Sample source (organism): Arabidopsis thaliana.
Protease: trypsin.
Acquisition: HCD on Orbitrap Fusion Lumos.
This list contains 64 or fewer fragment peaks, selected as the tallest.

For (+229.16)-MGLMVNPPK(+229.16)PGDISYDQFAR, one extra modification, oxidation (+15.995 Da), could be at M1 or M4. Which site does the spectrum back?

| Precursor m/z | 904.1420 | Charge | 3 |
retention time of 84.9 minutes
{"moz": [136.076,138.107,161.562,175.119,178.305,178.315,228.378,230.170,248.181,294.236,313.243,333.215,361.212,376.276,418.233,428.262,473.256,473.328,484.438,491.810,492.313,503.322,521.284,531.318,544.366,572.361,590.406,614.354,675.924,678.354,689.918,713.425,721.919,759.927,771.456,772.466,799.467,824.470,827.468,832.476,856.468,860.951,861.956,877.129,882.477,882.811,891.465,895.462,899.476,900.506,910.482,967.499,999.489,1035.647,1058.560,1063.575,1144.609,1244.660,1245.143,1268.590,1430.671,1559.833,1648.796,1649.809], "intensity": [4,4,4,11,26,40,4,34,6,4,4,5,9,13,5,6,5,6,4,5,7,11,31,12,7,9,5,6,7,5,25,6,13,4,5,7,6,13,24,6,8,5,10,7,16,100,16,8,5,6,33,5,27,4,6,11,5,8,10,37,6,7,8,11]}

The modification must be on M4, not on M1, to fit b1+ at 361.212, b2+ at 418.233 and b3+ at 531.318. Answer: M4 ((+229.16)-MGLM(+15.99)VNPPK(+229.16)PGDISYDQFAR).

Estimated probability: 99%
Matched peaks: Y immonium (136.076) | y1+ (175.119) | tag ion (230.170) | a1+ (333.215) | b1+ (361.212) | b2+ (418.233) | a3+ (503.322) | y4+ (521.284) | b3+ (531.318) | b4-CH4SO+ (614.354) | b4+ (678.354) | b5-CH4SO+ (713.425) | b9++ (721.919) | b6-CH4SO+ (827.468) | b12++ (856.468) | y13++ (861.956) | parent-CH4SO+++ (882.811) | b6+ (891.465) | y14++ (910.482) | y15++ (967.499) | y8+ (999.489) | y11+ (1268.590)